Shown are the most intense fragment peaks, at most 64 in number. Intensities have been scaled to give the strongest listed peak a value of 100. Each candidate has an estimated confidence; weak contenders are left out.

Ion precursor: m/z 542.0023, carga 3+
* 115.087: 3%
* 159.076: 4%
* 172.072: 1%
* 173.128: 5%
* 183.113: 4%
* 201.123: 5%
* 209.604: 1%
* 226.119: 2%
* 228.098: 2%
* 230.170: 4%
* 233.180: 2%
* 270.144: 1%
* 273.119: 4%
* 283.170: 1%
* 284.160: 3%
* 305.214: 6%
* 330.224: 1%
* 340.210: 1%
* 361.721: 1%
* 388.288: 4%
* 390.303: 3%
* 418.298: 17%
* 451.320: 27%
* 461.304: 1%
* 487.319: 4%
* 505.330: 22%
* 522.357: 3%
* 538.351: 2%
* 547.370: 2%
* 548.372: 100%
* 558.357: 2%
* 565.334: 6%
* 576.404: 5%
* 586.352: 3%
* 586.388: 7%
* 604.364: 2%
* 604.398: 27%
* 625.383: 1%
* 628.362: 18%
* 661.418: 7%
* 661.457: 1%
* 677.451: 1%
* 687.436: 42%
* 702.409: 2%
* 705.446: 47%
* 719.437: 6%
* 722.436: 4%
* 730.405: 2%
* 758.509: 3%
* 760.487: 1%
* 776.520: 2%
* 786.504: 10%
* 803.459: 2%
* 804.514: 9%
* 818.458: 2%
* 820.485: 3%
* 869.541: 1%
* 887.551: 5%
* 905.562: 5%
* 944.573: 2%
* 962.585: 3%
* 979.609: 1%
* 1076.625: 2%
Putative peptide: (+304.21)-LSVTVTGNPK(+304.21)
Estimated confidence: confident
PTMs: a TMTpro tag on the N-terminus and a TMTpro tag on K10
Calculated monoisotopic mass: 1622.9853 Da
Error: -0.1 ppm
Backbone bonds with an ion: 9 of 9
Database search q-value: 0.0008
Source protein: Titin (TTN, A0A9F5I8Y1)
Protein positions: 3624-3633
Precursor neutral mass: 1622.985 Da
Residues the ladder does not order: none
Peak labels:
548.372	y2
705.446	b4
687.436	b4-H2O
604.398	b3
451.320	y1
505.330	b2
418.298	b1
786.504	b5-H2O
804.514	b5
586.388	b3-H2O
305.214	cleaved tag
719.437	y4
173.128	int VT-CO
905.562	b6
887.551	b6-H2O
201.123	int VT
576.404	a3
487.319	b2-H2O
273.119	int TGN
183.113	int VT-H2O
159.076	int TG
820.485	y5
390.303	a1
962.585	b7
944.573	b7-H2O
776.520	a5
1076.625	b8
702.409	y4-NH3
803.459	y5-NH3
677.451	a4
172.072	int GN

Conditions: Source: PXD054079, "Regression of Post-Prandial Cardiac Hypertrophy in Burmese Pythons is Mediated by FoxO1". Sample source (organism): Python bivittatus. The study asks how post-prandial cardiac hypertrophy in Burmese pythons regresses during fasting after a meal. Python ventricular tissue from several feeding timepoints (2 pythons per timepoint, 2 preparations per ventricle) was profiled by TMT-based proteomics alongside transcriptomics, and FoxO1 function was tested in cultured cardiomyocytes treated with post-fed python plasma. Recorded for this sample: material: heart ventricle tissue; mixed: pooled feeding timepoints (TMT multiplex). The protein sample was treated with trypsin for digestion. MS instrument: Q Exactive HF-X. Charge deconvolution was applied to those fragments whose charge was readable.